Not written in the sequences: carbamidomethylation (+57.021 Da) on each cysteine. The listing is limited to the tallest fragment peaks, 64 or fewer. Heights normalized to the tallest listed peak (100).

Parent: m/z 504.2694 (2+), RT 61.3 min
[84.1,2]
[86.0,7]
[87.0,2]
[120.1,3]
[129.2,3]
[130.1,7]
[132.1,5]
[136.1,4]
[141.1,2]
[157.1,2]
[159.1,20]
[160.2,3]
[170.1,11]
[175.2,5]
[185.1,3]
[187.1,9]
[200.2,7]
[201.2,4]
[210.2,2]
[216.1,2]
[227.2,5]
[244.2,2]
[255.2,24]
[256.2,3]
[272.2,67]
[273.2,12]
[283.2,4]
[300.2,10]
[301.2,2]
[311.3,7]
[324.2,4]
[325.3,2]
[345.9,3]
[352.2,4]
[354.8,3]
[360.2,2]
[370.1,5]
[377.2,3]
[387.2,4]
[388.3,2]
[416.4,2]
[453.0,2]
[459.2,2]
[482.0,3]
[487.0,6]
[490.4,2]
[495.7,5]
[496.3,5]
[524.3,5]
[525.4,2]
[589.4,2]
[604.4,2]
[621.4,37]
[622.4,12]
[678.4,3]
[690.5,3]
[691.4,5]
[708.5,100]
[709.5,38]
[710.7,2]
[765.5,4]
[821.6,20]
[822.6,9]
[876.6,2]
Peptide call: WISPFTTR
Confidence: confident, 99%
Other candidates: none found
Formula: C48H70N12O12
Error: +0.6 ppm
Backbone bonds with an ion: 6 of 7
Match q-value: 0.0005
Taxon: Toxoplasma gondii
Order not fixed by the main ion series: none
Annotated peaks:
y6 708.5
a2 272.2
y6 iso1 709.5
y5 621.4
y7 821.6
y5 iso1 622.4
b2 300.2
y7 iso1 822.6
y5^2 311.3
y4 524.3
y1 175.2
y6-NH3 691.4
b3 387.2
y6-H2O 690.5
y3 377.2
y6^2 354.8
Imm-F 120.1
y1-H2O 157.1
y4 iso1 525.4

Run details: Taxonomy: Toxoplasma gondii. Proteins were subjected to digestion with trypsin. The measurements were made on Orbitrap Eclipse. Fragment tolerance: 0.5 m/z.